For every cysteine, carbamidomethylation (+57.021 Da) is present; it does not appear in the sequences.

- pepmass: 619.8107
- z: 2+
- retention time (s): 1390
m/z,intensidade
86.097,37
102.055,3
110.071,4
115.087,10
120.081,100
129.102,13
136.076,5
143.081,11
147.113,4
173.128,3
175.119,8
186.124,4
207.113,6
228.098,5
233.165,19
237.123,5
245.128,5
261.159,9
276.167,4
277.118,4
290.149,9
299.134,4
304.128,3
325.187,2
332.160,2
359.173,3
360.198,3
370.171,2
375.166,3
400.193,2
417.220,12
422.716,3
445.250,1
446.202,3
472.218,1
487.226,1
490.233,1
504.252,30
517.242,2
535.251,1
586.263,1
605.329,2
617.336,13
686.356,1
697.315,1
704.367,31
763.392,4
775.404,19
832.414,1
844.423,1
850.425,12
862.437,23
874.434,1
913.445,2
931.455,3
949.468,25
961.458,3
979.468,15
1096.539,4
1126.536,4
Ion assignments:
m/z 175.119: y1
m/z 360.198: y4
m/z 417.220: y5
m/z 504.252: y6
m/z 617.336: y7
m/z 704.367: y8
m/z 775.404: y9
m/z 862.437: y10
m/z 949.468: y11
m/z 1096.539: y12
m/z 143.081: b2
m/z 290.149: b3
m/z 535.251: b6
m/z 400.193: y5-NH3
m/z 487.226: y6-NH3
m/z 686.356: y8-H2O
m/z 844.423: y10-H2O
m/z 422.716: y10-H2O^2
m/z 931.455: y11-H2O
m/z 359.173: b4-H2O
m/z 446.202: b5-H2O
m/z 517.242: b6-H2O
m/z 115.087: a2
m/z 86.097: imm. L/I
m/z 120.081: imm. F
Likeliest peptide: AAFSSASISGGAGR
Probability correct: 0.99
Chemical formula: C51H83N17O19 | Error: +1.4 ppm | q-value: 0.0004 | Species: Capra hircus

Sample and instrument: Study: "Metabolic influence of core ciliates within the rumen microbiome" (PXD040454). The sample is from Capra hircus. The sample: material: rumen fluid. Digest: trypsin. The instrument was Q Exactive HF.